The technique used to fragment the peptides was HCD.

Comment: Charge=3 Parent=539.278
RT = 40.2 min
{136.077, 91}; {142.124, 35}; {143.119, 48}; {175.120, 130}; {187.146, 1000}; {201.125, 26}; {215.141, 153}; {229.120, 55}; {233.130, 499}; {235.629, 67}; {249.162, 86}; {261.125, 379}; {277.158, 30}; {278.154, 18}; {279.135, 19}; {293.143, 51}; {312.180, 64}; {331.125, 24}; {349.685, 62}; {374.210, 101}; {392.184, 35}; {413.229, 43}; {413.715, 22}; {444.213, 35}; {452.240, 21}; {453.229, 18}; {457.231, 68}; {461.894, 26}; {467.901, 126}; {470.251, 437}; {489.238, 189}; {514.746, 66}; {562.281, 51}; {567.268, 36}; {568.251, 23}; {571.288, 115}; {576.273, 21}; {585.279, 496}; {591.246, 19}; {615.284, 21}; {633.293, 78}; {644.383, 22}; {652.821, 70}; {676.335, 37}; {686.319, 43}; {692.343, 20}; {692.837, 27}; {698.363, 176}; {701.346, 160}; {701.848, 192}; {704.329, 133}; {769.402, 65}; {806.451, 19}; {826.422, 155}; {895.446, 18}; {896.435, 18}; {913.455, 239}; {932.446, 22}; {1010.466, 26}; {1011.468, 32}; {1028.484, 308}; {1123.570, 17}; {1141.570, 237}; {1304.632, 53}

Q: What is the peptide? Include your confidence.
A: TLPYLDSGALDGTHR
ID confidence: 99%
Next best: none

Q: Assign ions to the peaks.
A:
ion	m/z
a2	187.146
PY-CO internal	233.130
y5	585.279
y4	470.251
PY internal	261.125
y10	1028.484
y9	913.455
y11	1141.570
y13++ M+1	701.848
PYLD internal	489.238
y6	698.363
y13++	701.346
y8	826.422
b2	215.141
y1	175.120
y13+++	467.901
y11++	571.288
LPY internal	374.210
Y immonium	136.077
YL-CO internal	249.162
PYLDSG internal	633.293
y12++	652.821
y9++	457.231
y4++	235.629
y10++	514.746
y7	769.402
y2	312.180
y6++	349.685
LD internal	229.120
y11-H2O++	562.281
y5++	293.143
y3	413.229
y5-H2O	567.268
YLD internal	392.184
y10-H2O M+1	1011.468
YL internal	277.158
y13-NH3++	692.837
y10-H2O	1010.466
LD-CO internal	201.125
DSGA internal	331.125
y5-NH3	568.251
y8++	413.715
PYLDS internal	576.273
y4-H2O	452.240
y13-H2O++	692.343
y9-H2O	895.446
y9-NH3	896.435